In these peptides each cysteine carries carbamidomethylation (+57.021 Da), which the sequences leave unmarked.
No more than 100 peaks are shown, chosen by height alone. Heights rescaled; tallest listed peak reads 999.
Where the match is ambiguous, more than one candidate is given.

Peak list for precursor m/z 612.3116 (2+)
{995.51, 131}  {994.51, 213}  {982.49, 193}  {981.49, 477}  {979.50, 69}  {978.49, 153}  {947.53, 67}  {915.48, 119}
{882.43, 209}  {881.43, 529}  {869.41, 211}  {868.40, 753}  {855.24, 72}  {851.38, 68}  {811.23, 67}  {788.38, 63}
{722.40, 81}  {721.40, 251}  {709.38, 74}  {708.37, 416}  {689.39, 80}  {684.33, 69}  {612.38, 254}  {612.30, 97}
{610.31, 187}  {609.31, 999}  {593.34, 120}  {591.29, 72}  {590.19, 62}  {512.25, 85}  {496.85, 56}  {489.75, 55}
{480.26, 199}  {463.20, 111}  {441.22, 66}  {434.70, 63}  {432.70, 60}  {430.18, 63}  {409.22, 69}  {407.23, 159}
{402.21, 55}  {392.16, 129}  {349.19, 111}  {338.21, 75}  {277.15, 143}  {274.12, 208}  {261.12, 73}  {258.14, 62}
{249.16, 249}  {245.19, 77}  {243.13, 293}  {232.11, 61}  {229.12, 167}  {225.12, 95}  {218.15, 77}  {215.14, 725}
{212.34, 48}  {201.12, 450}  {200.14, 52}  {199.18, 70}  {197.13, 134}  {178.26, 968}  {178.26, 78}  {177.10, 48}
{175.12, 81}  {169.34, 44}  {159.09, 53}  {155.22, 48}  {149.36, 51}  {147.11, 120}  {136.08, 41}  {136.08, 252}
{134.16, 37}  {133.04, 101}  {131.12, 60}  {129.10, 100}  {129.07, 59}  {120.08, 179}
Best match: ELICVPYMAK
Reliability: 50%
Also possible: EIICVPYMAK, probability 50%
These differ only by I and L, which have the same mass.
Annotation (top candidate): y1+ at 147.11 | y2+ at 218.15 | y3+ at 349.19 | y4+ at 512.25 | y5+ at 609.31 | y6+ at 708.37 | y7+ at 868.40 | y7++ at 434.70 | y8+ at 981.49 | b2+ at 243.13 | y1-H2O+ at 129.10 | y2-H2O+ at 200.14 | y2-NH3+ at 201.12 | y7-NH3+ at 851.38 | b2-H2O+ at 225.12 | b3-H2O+ at 338.21 | a2+ at 215.14 | internal VP at 197.13 | internal PY at 261.12 | internal IC at 274.12 | internal PYM at 392.16 | internal PYMA at 463.20 | imm(C(cam)) at 133.04 | imm(Y) at 136.08 | y5+ M+1 at 610.31 | y6+ M+1 at 709.38 | y7+ M+1 at 869.41 | y8+ M+1 at 982.49
Probably mixed in: DIICQIAYAR (2+, m/z 611.81): y1+ at 175.12 | b2+ at 229.12 | y3+ at 409.22 | y4+ at 480.26 | y5+ at 593.34 | y6+ at 721.40 | y7+ at 881.43 | y8+ at 994.51

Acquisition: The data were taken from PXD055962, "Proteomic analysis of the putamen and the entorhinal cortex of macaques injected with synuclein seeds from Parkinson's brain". Baboons were injected in the striatum with small or large alpha-synuclein proteopathic seeds purified from Parkinson's disease brains to study prion-like spreading in primates. Proteomics of the putamen (local) and entorhinal cortex (distant) was performed to assess temporal and spatial responses to seed injection. Digestion: trypsin. Spectra from Orbitrap Fusion Lumos, fragmentation method HCD.